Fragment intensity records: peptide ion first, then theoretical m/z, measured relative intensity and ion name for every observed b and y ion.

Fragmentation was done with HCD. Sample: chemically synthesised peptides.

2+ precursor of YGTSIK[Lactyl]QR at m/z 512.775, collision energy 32
[175.1190:591] = y1
[221.0921:654] = b2
[303.1775:451] = y2
[308.6925:104] = y4++
[322.1397:269] = b3
[352.2085:67] = y5++
[402.7323:100] = y6++
[503.2936:1000] = y3
[522.2559:36] = b5
[616.3777:662] = y4
[703.4097:830] = y5
[804.4574:464] = y6
[861.4789:861] = y7

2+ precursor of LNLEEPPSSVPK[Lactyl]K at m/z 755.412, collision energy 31
[147.1128:371] = y1
[228.1343:715] = b2
[341.2183:293] = b3
[347.2289:85] = y2
[407.7371:35] = y7++
[444.2816:583] = y3
[456.2635:174] = y8++
[470.2609:122] = b4
[520.7848:13] = y9++
[543.3501:44] = y4
[599.3035:35] = b5
[641.8481:9] = y11++
[793.4091:88] = b7
[814.4669:63] = y7
[911.5197:1000] = y8
[1040.5623:212] = y9
[1066.5415:24] = b10
[1169.6049:144] = y10
[1282.6890:13] = y11

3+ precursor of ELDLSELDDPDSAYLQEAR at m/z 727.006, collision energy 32
[175.1190:636] = y1
[188.1030:20] = y3++
[243.1339:361] = b2
[246.1561:156] = y2
[252.1323:55] = y4++
[308.6743:112] = y5++
[358.1609:247] = b3
[375.1987:135] = y3
[390.2060:55] = y6++
[469.2405:199] = y8++
[471.2449:89] = b4
[503.2572:372] = y4
[558.2770:147] = b5
[575.2804:616] = y10++
[616.3413:726] = y5
[687.3196:131] = b6
[779.4046:1000] = y6
[800.4036:73] = b7
[850.4418:174] = y7
[911.4287:182] = y16++
[915.4305:59] = b8
[937.4738:448] = y8
[1030.4575:61] = b9
[1052.5007:129] = y9
[1149.5535:217] = y10
[1264.5804:27] = y11
[1379.6074:46] = y12

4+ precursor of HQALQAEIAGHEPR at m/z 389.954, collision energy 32
[175.1190:267] = y1
[225.6266:9] = b4++
[260.4768:23] = y7+++
[266.1248:270] = b2
[269.6403:57] = y4++
[272.1717:508] = y2
[289.6559:33] = b5++
[298.1510:245] = y5++
[325.1745:96] = b6++
[333.6695:177] = y6++
[337.1619:390] = b3
[401.2143:43] = y3
[431.2299:55] = y12+++
[450.2459:286] = b4
[454.7329:111] = y8++
[490.2514:1000] = y9++
[510.2671:31] = b10++
[538.2732:101] = y4
[554.2807:87] = y10++
[578.3045:102] = b5
[595.2947:408] = y5
[649.3416:98] = b6
[666.3318:299] = y6
[710.3706:12] = y13++
[778.3842:9] = b7
[779.4158:39] = y7